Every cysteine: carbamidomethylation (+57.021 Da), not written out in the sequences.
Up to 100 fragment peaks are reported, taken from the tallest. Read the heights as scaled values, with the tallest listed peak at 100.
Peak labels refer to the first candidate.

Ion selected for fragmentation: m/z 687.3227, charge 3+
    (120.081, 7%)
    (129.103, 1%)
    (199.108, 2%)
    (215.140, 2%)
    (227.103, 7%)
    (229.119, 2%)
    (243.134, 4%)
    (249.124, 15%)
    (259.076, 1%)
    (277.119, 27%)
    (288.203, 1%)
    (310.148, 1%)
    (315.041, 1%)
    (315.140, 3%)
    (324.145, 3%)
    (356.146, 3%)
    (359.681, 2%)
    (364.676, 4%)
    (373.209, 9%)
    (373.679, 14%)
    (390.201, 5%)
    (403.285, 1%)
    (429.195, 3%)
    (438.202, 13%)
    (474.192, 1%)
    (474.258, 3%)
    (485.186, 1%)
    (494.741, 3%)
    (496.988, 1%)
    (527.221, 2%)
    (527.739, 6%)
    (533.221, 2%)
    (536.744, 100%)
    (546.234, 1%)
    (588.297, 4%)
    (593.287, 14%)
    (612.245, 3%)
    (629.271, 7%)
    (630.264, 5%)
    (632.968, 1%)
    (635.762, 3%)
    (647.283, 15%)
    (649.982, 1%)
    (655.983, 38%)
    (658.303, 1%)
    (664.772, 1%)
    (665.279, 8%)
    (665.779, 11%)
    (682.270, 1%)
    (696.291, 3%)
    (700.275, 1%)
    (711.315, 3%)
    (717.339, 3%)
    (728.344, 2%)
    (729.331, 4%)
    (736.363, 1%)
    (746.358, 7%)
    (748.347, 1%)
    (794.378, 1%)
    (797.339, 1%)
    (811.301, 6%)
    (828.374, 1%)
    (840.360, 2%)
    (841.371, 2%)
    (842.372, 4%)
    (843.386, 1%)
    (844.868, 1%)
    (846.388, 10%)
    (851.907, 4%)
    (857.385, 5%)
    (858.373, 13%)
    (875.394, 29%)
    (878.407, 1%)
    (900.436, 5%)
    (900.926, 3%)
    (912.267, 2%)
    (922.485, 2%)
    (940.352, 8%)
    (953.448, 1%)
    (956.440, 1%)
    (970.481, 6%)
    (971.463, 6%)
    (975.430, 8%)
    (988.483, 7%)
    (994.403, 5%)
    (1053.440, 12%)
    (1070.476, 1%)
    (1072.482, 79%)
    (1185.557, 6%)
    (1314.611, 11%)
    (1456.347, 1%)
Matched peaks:
373.209 → y3
474.258 → y4
588.297 → y5
717.339 → y6
846.388 → y7
975.430 → y8
1072.482 → y9
536.744 → y9++
1185.557 → y10
593.287 → y10++
1314.611 → y11
546.234 → b5
647.283 → b6
746.358 → b7
875.394 → b8
988.483 → b9
129.103 → y1-H2O
229.119 → y4-NH3++
828.374 → y7-H2O
527.739 → y9-H2O++
259.076 → b2-NH3
629.271 → b6-H2O
630.264 → b6-NH3
728.344 → b7-H2O
729.331 → b7-NH3
857.385 → b8-H2O
858.373 → b8-NH3
970.481 → b9-H2O
971.463 → b9-NH3
199.108 → int TP
215.140 → int EL-CO
227.103 → int PE
243.134 → int EL
356.146 → int PEE
485.186 → int PEEE
Peptide call: QM(+15.99)VGNTVELPEEENTPEK (99%)
Modifications: oxidation on M2
Chemical formula: C85H138N22O35S
Mass error: +2.3 ppm
Intensity explained: 60%
Measured neutral mass: 2058.946 Da
Order not shown by the fragments: Q1-N5, P16-K18

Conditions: The sample was taken from Homo sapiens. Fragmentation | HCD.